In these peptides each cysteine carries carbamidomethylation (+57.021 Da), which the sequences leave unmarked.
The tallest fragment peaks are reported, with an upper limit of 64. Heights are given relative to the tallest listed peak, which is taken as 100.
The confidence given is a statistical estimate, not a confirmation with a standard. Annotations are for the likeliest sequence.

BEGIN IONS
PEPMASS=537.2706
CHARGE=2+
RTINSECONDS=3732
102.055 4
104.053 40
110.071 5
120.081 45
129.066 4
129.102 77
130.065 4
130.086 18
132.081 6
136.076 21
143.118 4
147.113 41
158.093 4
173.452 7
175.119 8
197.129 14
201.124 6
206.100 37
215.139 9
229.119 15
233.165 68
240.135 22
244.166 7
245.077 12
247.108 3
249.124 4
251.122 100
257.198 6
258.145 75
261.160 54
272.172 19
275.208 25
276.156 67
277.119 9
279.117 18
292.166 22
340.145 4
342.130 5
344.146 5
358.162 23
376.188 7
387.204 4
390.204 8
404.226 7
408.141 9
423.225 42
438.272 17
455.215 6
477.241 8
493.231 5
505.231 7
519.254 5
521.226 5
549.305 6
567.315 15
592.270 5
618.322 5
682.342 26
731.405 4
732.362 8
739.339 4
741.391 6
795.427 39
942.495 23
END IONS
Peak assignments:
m/z 147.113: y1
m/z 275.208: y2
m/z 438.272: y3
m/z 567.315: y4
m/z 682.342: y5
m/z 795.427: y6
m/z 942.495: y7
m/z 279.117: b2
m/z 129.102: y1-H2O
m/z 130.086: y1-NH3
m/z 257.198: y2-H2O
m/z 549.305: y4-H2O
m/z 455.215: b7-H2O^2
m/z 251.122: a2
m/z 358.162: internal-LDE
m/z 376.188: internal-FLD
m/z 408.141: internal-DEY
m/z 505.231: internal-FLDE
m/z 521.226: internal-LDEY
m/z 102.055: imm. E
m/z 104.053: imm. M
m/z 120.081: imm. F
m/z 136.076: imm. Y
ID: MFLDEYKK [99%]
Modifications: none | Monoisotopic mass: 1072.5263 Da | Mass error: +0.3 ppm | Bond coverage: 7 of 7 | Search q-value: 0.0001 | Protein: Phosphoglucomutase/phosphomannomutase, alpha/beta/alpha domain II (pgm, D5RAG9) | Neutral mass: 1072.527 Da

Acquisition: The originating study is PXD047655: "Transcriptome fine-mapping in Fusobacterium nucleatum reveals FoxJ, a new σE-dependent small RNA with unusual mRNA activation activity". The sample was sourced from Fusobacterium nucleatum subsp. nucleatum ATCC 23726. Experimental condition: strain: ATCC 23726; material: cells; genome: NZ_CP028109.1. The peptides come from proteins digested with trypsin. How were the spectra acquired? On Orbitrap Fusion, using HCD.